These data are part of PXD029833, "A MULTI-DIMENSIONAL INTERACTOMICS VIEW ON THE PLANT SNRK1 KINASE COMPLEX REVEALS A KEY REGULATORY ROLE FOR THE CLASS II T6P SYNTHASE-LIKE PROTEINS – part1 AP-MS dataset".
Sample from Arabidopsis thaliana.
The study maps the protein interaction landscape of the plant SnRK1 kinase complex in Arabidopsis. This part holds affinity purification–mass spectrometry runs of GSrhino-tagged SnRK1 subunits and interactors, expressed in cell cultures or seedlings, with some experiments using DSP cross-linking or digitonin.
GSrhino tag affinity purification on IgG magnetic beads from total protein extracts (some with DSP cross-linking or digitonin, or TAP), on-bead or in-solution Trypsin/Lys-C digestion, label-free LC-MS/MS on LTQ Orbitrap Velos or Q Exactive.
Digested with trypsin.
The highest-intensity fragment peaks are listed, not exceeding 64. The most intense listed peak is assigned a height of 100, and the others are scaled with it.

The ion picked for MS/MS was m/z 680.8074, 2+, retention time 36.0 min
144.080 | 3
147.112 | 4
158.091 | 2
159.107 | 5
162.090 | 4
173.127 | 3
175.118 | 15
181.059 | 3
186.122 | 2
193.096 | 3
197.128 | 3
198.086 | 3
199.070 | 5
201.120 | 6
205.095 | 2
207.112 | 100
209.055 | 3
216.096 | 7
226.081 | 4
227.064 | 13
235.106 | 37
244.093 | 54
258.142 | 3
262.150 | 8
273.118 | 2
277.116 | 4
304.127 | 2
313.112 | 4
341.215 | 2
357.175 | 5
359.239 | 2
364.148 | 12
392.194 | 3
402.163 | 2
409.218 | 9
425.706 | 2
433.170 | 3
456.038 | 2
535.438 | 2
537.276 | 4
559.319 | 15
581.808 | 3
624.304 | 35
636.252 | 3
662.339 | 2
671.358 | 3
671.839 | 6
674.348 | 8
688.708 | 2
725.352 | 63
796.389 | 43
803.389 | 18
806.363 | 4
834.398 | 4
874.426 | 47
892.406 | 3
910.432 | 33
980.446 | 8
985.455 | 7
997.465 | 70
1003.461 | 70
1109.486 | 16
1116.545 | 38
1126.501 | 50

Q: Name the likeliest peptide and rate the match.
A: {"SFESNATSQFSR": 0.99}

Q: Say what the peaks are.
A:
m/z 158.091: y1-NH3
m/z 175.118: y1
m/z 198.086: internal SQ-H2O
m/z 207.112: a2
m/z 216.096: internal SQ
m/z 235.106: b2
m/z 262.150: y2
m/z 273.118: internal SNA
m/z 277.116: internal FE
m/z 364.148: b3
m/z 392.194: y3-NH3
m/z 409.218: y3
m/z 433.170: b4-H2O
m/z 537.276: y4
m/z 624.304: y5
m/z 636.252: b6
m/z 725.352: y6
m/z 796.389: y7
m/z 910.432: y8
m/z 980.446: y9-NH3
m/z 997.465: y9
m/z 1109.486: y10-NH3
m/z 1126.501: y10

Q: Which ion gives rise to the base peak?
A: The ion a2 accounts for m/z 207.112: the first 2 residues (SF), charge 1+, minus CO.

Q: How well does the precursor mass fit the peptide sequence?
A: Theory gives m/z 680.8100; the error is then -3.9 ppm.